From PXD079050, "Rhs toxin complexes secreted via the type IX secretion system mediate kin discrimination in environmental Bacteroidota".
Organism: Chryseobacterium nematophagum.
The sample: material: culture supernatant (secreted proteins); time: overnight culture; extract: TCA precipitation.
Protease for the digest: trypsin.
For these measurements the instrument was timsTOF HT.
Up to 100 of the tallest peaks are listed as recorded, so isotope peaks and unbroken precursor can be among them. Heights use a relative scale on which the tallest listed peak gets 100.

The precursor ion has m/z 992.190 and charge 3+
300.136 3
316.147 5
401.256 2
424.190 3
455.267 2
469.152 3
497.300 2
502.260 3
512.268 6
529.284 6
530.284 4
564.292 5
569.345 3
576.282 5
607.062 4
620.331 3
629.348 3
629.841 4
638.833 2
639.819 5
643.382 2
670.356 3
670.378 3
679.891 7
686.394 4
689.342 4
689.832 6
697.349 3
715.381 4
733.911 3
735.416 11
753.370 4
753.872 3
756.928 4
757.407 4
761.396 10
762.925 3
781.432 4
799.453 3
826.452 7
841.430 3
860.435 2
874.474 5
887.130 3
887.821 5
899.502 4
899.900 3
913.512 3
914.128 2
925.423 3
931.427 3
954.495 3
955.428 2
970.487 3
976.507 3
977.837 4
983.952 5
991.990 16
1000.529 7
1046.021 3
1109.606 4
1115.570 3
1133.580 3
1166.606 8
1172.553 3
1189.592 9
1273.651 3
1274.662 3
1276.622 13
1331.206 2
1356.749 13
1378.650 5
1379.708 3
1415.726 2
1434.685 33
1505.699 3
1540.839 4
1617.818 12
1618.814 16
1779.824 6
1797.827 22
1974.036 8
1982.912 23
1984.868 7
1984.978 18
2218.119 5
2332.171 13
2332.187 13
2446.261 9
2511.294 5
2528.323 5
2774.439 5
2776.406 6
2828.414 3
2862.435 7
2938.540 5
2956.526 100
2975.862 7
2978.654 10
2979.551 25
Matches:
- LSDITLNKDGSIVLAGTSGEELGKENWK - 99%
Modified residues: none; Molecular formula: C129H212N34O46; Monoisotopic mass: 2973.5295 Da; Backbone bonds with an ion: 21 of 27; Taxon: Chryseobacterium nematophagum
What each peak is: 1434.685 (y13) | 1618.814 (y15) | 2332.171 (y22) | 1356.749 (b13) | 1276.622 (y11) | 735.416 (b14²⁺) | 761.396 (y6) | 1189.592 (y10) | 1166.606 (y22²⁺) | 1000.529 (b9) | 529.284 (b10²⁺) | 512.268 (b5-H2O) | 2528.323 (b25) | 2511.294 (b25-NH3) | 874.474 (y7) | 2218.119 (y21) | 2774.439 (y26) | 316.147 (b3) | 576.282 (y4) | 564.292 (b11-NH3²⁺) | 1540.839 (b15) | 689.342 (y12²⁺) | 753.370 (y14²⁺) | 757.407 (b7) | 954.495 (y27³⁺) | 799.453 (b16²⁺) | 629.348 (b12²⁺) | 2828.414 (b27) | 620.331 (b12-H2O²⁺) | 1273.651 (y24²⁺) | 1505.699 (y14) | 670.356 (b13-NH3²⁺) | 502.260 (y8²⁺) | 1172.553 (y10-NH3) | 753.872 (y14²⁺ isotope)